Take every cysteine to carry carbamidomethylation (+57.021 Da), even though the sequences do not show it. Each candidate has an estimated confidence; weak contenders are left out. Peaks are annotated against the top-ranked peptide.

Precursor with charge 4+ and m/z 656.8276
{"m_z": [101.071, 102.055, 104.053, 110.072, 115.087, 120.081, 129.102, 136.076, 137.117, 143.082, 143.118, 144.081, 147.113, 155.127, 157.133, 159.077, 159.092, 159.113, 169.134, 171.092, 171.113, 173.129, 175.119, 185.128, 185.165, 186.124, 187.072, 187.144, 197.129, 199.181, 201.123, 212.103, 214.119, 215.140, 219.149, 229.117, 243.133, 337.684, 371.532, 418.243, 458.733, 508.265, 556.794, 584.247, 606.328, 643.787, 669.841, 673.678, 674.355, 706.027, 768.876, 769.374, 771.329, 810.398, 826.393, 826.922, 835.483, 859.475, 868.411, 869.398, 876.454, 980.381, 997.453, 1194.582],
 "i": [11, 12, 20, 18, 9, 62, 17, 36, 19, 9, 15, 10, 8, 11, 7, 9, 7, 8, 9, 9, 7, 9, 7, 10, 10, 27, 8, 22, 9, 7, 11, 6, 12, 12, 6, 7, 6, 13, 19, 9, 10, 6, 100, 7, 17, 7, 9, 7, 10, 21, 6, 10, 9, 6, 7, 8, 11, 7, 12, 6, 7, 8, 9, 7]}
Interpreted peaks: 556.794 is y11 2+; 120.081 is immonium F; 371.532 is y11 3+; 110.072 is immonium H; 606.328 is y12 2+; 102.055 is immonium E; 458.733 is y9 2+; 771.329 is b6; 584.247 is b10 2+; 175.119 is y1; 508.265 is y10 2+
Proposed peptide: FN(deam)EEHIPDSPFVVPVASPSGDARR
Match confidence: 90%
Other contenders: nothing close
PTMs: deamidation on N2
Molecular formula: C116H174N32O38
Precursor error: +5.6 ppm
Matched intensity: 32%
Organism: Homo sapiens

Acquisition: The sample is from Homo sapiens. Sample details: material: prostate tissue (FFPE radical prostatectomy); extract: whole cell protein extract, SAX fractionated; method: Super-SILAC spike-in reference, Q Exactive. The protein sample was treated with trypsin for digestion. Fragmentation technique: HCD.